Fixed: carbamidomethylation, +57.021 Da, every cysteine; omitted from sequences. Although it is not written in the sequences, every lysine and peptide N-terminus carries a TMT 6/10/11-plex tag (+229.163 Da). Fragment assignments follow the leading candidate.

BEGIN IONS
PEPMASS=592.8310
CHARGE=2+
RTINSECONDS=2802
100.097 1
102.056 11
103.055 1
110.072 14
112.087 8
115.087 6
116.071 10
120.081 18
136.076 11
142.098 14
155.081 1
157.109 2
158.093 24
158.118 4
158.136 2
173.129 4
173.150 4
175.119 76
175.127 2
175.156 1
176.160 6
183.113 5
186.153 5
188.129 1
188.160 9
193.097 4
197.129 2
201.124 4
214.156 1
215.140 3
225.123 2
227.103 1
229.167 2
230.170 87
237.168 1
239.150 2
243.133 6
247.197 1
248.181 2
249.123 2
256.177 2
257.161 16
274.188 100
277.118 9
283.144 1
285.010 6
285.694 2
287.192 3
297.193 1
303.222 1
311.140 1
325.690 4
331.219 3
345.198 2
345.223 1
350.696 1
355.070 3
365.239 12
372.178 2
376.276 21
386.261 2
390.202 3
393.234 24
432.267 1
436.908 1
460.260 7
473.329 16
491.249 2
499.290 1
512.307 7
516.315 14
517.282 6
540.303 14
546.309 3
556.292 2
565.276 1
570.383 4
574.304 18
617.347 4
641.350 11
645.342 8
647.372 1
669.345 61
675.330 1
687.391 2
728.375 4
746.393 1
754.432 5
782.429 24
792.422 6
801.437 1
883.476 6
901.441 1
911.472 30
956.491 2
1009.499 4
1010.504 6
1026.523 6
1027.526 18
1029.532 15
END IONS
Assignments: 175.119 [y1+] | 274.188 [y2+] | 516.315 [y4+] | 792.422 [y6+] | 393.234 [b1+] | 540.303 [b2+] | 669.345 [b3+] | 782.429 [b4+] | 911.472 [b5+] | 157.109 [y1-H2O+] | 158.093 [y1-NH3+] | 256.177 [y2-H2O+] | 257.161 [y2-NH3+] | 499.290 [y4-NH3+] | 365.239 [a1+] | 512.307 [a2+] | 641.350 [a3+] | 754.432 [a4+] | 883.476 [a5+] | 215.140 [internal EL-CO] | 225.123 [internal EL-H2O] | 243.133 [internal EL] | 249.123 [internal FE-CO] | 277.118 [internal FE] | 372.178 [internal ELE] | 390.202 [internal FEL] | 102.056 [imm. E] | 112.087 [imm. R-NH3] | 120.081 [imm. F] | 136.076 [imm. Y] | 230.170 [intact tag]
Proposed peptide: YFELEVR
Estimated probability: 98%
Competing matches: none found
Chemical formula: C53[13C]4H86N11[15N]O15
Cleavages seen: 6 of 6
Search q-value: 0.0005
Source protein: Protein scribble homolog (Scrib, Q80U72)
Protein's organism: Mus musculus
Neutral mass: 1183.647 Da

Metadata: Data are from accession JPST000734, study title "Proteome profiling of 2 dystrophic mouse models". Organism(s): Mus musculus. Protease: trypsin. The fragmentation method was HCD, and the measurements were made on Q Exactive.